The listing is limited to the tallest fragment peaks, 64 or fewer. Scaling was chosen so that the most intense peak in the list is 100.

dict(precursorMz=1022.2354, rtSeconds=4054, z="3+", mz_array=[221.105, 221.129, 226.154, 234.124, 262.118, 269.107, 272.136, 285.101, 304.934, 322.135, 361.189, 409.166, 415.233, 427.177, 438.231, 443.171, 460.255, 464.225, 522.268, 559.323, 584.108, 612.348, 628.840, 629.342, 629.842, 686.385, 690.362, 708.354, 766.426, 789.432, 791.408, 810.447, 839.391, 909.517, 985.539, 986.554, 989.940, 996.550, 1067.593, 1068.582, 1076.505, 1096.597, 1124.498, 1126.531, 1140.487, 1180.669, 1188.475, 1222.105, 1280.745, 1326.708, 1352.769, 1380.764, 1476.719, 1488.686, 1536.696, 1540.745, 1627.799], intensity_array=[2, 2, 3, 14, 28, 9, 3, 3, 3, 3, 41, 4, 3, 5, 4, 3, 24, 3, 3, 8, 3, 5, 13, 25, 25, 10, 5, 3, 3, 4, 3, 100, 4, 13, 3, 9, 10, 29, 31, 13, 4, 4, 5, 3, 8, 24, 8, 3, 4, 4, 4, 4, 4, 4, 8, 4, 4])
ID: NFVVVMVTKPKPAADSTVIASVPTPAAPTR
Assignment confidence: 90%
Modified residues: none
Precursor error: +1.7 ppm
Backbone bonds with an ion: 12 of 29
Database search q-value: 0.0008
Measured neutral mass: 3063.684 Da
Stretches of unproven order: N1-F2, T8-V18, P23-T24, P25-R30
Matched peaks:
y8	810.447
b3	361.189
y11	1067.593
y10	996.550
b2	262.118
b4	460.255
y12	1180.669
a2	234.124
y9	909.517
b5	559.323
y6	612.348
b6	690.362
y27++	1352.769
b7	789.432
internal PTPAA	438.231
internal KP	226.154

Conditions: The sample is from Dreissena polymorpha. Enzymatic digestion was performed using trypsin. Mass spectrometer: Q Exactive HF.